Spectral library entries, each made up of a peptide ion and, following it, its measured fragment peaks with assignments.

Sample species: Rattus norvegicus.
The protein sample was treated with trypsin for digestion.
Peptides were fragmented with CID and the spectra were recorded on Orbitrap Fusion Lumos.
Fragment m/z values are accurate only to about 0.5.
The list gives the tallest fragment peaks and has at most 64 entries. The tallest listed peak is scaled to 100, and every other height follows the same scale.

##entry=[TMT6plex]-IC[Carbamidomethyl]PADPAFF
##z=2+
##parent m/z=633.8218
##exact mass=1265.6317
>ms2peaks
ion at 313.16, 6 <y2>
ion at 316.14, 3
ion at 343.24, 2 <b1>
ion at 376.22, 15
ion at 442.22, 4
ion at 448.24, 4
ion at 475.31, 6 <a2>
ion at 477.07, 1
ion at 477.79, 22
ion at 481.21, 20 <y4>
ion at 503.25, 3 <b2>
ion at 521.78, 6
ion at 537.25, 5
ion at 550.67, 3
ion at 551.30, 100
ion at 552.28, 3
ion at 559.28, 1
ion at 568.28, 3
ion at 575.46, 1
ion at 584.35, 1
ion at 596.25, 3 <y5>
ion at 598.37, 1
ion at 601.76, 4
ion at 610.89, 1
ion at 615.95, 5
ion at 616.75, 1
ion at 621.62, 1
ion at 622.31, 4
ion at 624.85, 27 <precursor-H2O(2+)>
ion at 645.29, 1
ion at 671.37, 4 <b4>
ion at 723.52, 1
ion at 764.38, 2 <y7>
ion at 774.34, 5
ion at 786.40, 27 <b5>
ion at 787.38, 1 <b5+i>
ion at 792.35, 3
ion at 873.36, 2
ion at 891.44, 11
ion at 924.41, 3 <y8>
ion at 954.54, 38 <b7>
ion at 970.55, 1
ion at 988.55, 1
ion at 1101.61, 2 <b8>
END
Probability: 99%

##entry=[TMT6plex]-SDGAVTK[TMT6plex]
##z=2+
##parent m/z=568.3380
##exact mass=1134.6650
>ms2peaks
ion at 230.12, 26
ion at 279.12, 25
ion at 280.10, 8
ion at 316.18, 4
ion at 344.17, 13
ion at 362.26, 4
ion at 376.22, 23 <y1>
ion at 380.53, 4
ion at 420.18, 8
ion at 428.91, 15
ion at 432.20, 55 <b2>
ion at 433.08, 4 <b2+i>
ion at 459.18, 94
ion at 477.48, 10 <y2>
ion at 489.37, 17 <b3>
ion at 502.26, 4
ion at 510.72, 6
ion at 518.03, 5
ion at 522.87, 4
ion at 536.72, 15
ion at 541.94, 7
ion at 545.60, 4
ion at 546.27, 23
ion at 547.17, 16
ion at 550.52, 11
ion at 552.33, 6
ion at 556.40, 9
ion at 559.24, 74 <precursor-H2O(2+)>
ion at 559.85, 53
ion at 560.50, 4
ion at 562.25, 13
ion at 576.33, 19 <y3>
ion at 590.29, 4
ion at 633.33, 3
ion at 647.15, 7
ion at 659.28, 4 <b5>
ion at 664.19, 4
ion at 677.43, 100
ion at 678.23, 10
ion at 687.55, 7
ion at 703.44, 4
ion at 704.45, 54 <y5>
ion at 728.21, 4
ion at 742.44, 4 <b6-H2O>
ion at 760.42, 15 <b6>
ion at 769.17, 4
ion at 772.59, 3
ion at 773.55, 5
ion at 774.46, 4
ion at 778.31, 11
ion at 792.40, 20
ion at 819.36, 5 <y6>
ion at 855.43, 4
ion at 856.39, 26
ion at 857.40, 37
ion at 906.48, 25
ion at 959.56, 4
ion at 960.55, 10
ion at 961.40, 6
ion at 977.54, 49
ion at 978.56, 70
ion at 979.52, 32
ion at 980.52, 9
ion at 981.54, 20
END
Probability: 99%

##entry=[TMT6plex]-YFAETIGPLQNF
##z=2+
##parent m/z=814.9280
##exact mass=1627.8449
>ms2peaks
ion at 280.23, 3 <y2>
ion at 355.03, 4
ion at 396.22, 4
ion at 408.06, 3 <y3>
ion at 510.26, 4
ion at 511.17, 3
ion at 514.31, 8
ion at 564.21, 3
ion at 611.34, 4 <b3>
ion at 618.34, 11 <y5>
ion at 619.30, 3 <y5+i>
ion at 630.16, 3
ion at 641.05, 5
ion at 642.23, 4
ion at 658.40, 4 <y6-NH3>
ion at 667.62, 11
ion at 675.31, 71 <y6>
ion at 676.26, 4 <y6+i>
ion at 677.28, 3
ion at 681.61, 9
ion at 690.37, 3
ion at 692.91, 16
ion at 705.37, 34
ion at 709.84, 3
ion at 718.71, 2
ion at 723.67, 8
ion at 724.43, 15
ion at 732.51, 21
ion at 740.37, 11 <b4>
ion at 741.43, 2 <b4+i>
ion at 749.42, 9
ion at 754.43, 8
ion at 758.83, 3
ion at 764.48, 4
ion at 782.38, 2
ion at 788.44, 12 <y7>
ion at 791.57, 3
ion at 792.58, 3
ion at 797.01, 6
ion at 798.04, 2
ion at 801.15, 5
ion at 802.90, 3
ion at 805.95, 19 <precursor-H2O(2+)>
ion at 823.50, 5 <b5-H2O>
ion at 841.39, 14 <b5>
ion at 844.48, 2
ion at 889.47, 7 <y8>
ion at 936.53, 7 <b6-H2O>
ion at 952.76, 4
ion at 953.57, 3
ion at 954.54, 100 <b6>
ion at 970.79, 3
ion at 1011.51, 17 <b7>
ion at 1018.57, 2 <y9>
ion at 1021.84, 4
ion at 1056.90, 3
ion at 1057.65, 16
ion at 1058.64, 2
ion at 1064.43, 2
ion at 1065.62, 5
ion at 1089.56, 3 <y10>
ion at 1115.63, 7
ion at 1221.67, 10 <b9>
ion at 1349.76, 11 <b10>
END
Probability: 99%

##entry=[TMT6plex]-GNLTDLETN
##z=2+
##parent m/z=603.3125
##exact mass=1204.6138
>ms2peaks
ion at 217.16, 1
ion at 230.21, 1
ion at 234.16, 8 <y2>
ion at 246.16, 3
ion at 345.17, 2 <y3-H2O>
ion at 363.13, 4 <y3>
ion at 376.25, 8
ion at 377.26, 1
ion at 422.17, 2
ion at 438.15, 1
ion at 447.27, 4
ion at 474.25, 2
ion at 476.26, 1
ion at 486.77, 12
ion at 488.23, 1
ion at 489.28, 2
ion at 503.67, 2
ion at 509.81, 1
ion at 514.22, 3 <b3>
ion at 523.31, 2
ion at 528.13, 2
ion at 537.23, 32
ion at 537.85, 2
ion at 538.75, 1
ion at 546.46, 1
ion at 559.39, 1
ion at 563.73, 1
ion at 567.60, 1
ion at 570.43, 2
ion at 571.56, 1
ion at 573.42, 2 <y5-H2O>
ion at 575.28, 1
ion at 576.29, 1
ion at 582.05, 1
ion at 585.37, 21
ion at 586.43, 9
ion at 591.31, 4 <y5>
ion at 592.63, 1
ion at 594.37, 100 <precursor-H2O(2+)>
ion at 615.34, 2 <b4>
ion at 631.88, 3
ion at 643.42, 1
ion at 667.21, 1
ion at 681.23, 5
ion at 681.83, 2
ion at 692.29, 2
ion at 716.84, 5
ion at 730.42, 3 <b5>
ion at 830.33, 2
ion at 843.41, 13 <b6>
ion at 932.31, 2
ion at 972.57, 33 <b7>
ion at 1073.59, 12 <b8>
END
Probability: 99%

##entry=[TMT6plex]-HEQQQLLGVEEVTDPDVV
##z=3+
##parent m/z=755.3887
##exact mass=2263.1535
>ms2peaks
ion at 376.35, 7
ion at 429.23, 8 <y4>
ion at 440.86, 6
ion at 497.27, 7
ion at 528.18, 6
ion at 530.18, 10
ion at 544.40, 6 <y5>
ion at 553.74, 17 <b7(2+)>
ion at 582.39, 11 <b8(2+)>
ion at 617.88, 5
ion at 629.27, 7
ion at 631.82, 31 <b9(2+)>
ion at 645.23, 8 <y6>
ion at 648.46, 7
ion at 653.37, 7
ion at 658.31, 8
ion at 659.41, 7
ion at 664.73, 20
ion at 671.44, 6
ion at 672.89, 10
ion at 680.70, 11
ion at 683.16, 7
ion at 689.73, 14
ion at 693.39, 6
ion at 696.23, 8 <b10(2+)>
ion at 706.27, 8
ion at 707.06, 9
ion at 709.83, 8
ion at 710.44, 7
ion at 711.29, 6
ion at 716.47, 100
ion at 717.92, 8
ion at 719.25, 7
ion at 722.14, 7
ion at 723.16, 6
ion at 725.14, 8
ion at 727.50, 10
ion at 728.65, 8
ion at 731.09, 8
ion at 732.57, 6
ion at 733.26, 7
ion at 734.11, 7
ion at 734.94, 6
ion at 737.24, 42
ion at 738.28, 15
ion at 738.97, 5
ion at 743.43, 13
ion at 744.52, 7
ion at 745.70, 7
ion at 746.40, 34
ion at 810.47, 22 <b12(2+)>
ion at 837.42, 8
ion at 851.41, 11
ion at 852.46, 9
ion at 860.99, 21 <b13(2+)>
ion at 881.58, 6
ion at 909.70, 6
ion at 918.50, 61 <b14(2+)>
ion at 919.12, 13
ion at 930.44, 8
ion at 1002.47, 12 <y9>
ion at 1024.60, 43 <b16(2+)>
ion at 1074.07, 27 <b17(2+)>
ion at 1158.54, 6 <y11>
END
Probability: 99%

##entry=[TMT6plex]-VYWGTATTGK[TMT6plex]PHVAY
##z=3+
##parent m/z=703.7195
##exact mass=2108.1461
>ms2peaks
ion at 235.04, 6
ion at 376.21, 4
ion at 551.29, 4 <y8(2+)>
ion at 566.86, 5
ion at 577.34, 9
ion at 580.57, 11
ion at 586.60, 97 <y5 or b12(3+)>
ion at 601.66, 6
ion at 610.34, 29
ion at 613.61, 7
ion at 615.05, 9
ion at 617.12, 4
ion at 619.73, 81 <b13(3+)>
ion at 633.16, 5
ion at 637.29, 11 <y10(2+)>
ion at 641.90, 5
ion at 643.32, 84 <b14(3+)>
ion at 649.49, 9
ion at 650.72, 5
ion at 659.02, 5
ion at 667.65, 16
ion at 668.52, 8
ion at 670.76, 8
ion at 671.56, 25
ion at 673.63, 6
ion at 674.41, 5
ion at 676.63, 8
ion at 677.47, 8
ion at 678.73, 13
ion at 681.89, 25
ion at 682.53, 27
ion at 683.29, 9
ion at 685.43, 17
ion at 686.28, 4
ion at 687.61, 15
ion at 688.50, 12
ion at 689.76, 6
ion at 691.17, 17
ion at 692.04, 15
ion at 694.73, 40
ion at 697.62, 8
ion at 741.72, 4
ion at 748.46, 7
ion at 753.29, 6
ion at 762.47, 100 <b10(2+)>
ion at 795.20, 6
ion at 809.26, 6
ion at 810.98, 7 <b11(2+)>
ion at 818.24, 7
ion at 819.35, 5
ion at 820.76, 6
ion at 831.97, 5
ion at 836.43, 5 <b5>
ion at 849.59, 5
ion at 859.59, 4
ion at 865.93, 9
ion at 879.43, 12 <b12(2+) or a6>
ion at 885.45, 21
ion at 891.02, 5 <y14(2+)>
ion at 907.49, 9 <b6>
ion at 975.99, 10
ion at 976.66, 7
ion at 977.87, 4
ion at 1008.42, 5 <b7>
END
Probability: 99%